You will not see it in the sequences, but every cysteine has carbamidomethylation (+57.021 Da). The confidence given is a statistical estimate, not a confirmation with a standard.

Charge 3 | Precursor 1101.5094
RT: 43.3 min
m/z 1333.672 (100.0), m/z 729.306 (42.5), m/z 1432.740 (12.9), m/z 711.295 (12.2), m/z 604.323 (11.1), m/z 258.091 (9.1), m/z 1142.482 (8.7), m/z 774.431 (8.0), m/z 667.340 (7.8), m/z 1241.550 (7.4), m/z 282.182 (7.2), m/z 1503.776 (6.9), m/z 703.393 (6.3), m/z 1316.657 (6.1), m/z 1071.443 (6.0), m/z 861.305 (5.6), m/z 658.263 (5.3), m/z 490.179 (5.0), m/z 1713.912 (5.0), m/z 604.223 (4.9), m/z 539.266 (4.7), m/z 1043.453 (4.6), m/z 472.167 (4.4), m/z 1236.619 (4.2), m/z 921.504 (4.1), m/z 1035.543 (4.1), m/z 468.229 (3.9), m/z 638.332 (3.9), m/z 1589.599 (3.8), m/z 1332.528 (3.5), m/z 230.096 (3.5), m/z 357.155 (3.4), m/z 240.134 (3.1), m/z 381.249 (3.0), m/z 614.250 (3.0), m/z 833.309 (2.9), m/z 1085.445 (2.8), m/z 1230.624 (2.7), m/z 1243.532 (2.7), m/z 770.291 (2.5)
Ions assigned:
- y5, 604.323
- y6 +V, 703.393
- y7 +A, 774.431
- y8 +F, 921.504
- y9 +N, 1035.543
- y11 +SN, 1236.619
- y12 +P, 1333.672
- y12++, 667.340
- y13 +V, 1432.740
- y14 +A, 1503.776
- y16 +PL, 1713.912
- b5, 490.179
- b7 +PA, 658.263
- b8 +A, 729.306
- b13, 1332.528
- b15 +PC, 1589.599
- b5-H2O, 472.167
- b8-H2O, 711.295
- int PC-CO, 230.096
- int PAA, 240.134
- int PC, 258.091
- int PLA, 282.182
- int PLAV, 381.249
- int PCPL, 468.229
- int PCPLA, 539.266
- int PCVSC, 604.223
- int PCPLAV, 638.332
Call: SGTEDPAAPCVSCPCPLAVPSNNFAVGCVLR
ID confidence: secure, 99%
Monoisotopic mass: 3301.4988 Da
Measured neutral mass: 3301.506 Da

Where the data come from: Sampled organism(s): Sus scrofa domesticus. Experimental condition: material: decellularized heart extracellular matrix hydrogel. Proteins were proteolysed with trypsin. The measurements used Q Exactive HF as the mass spectrometer and HCD for fragmentation.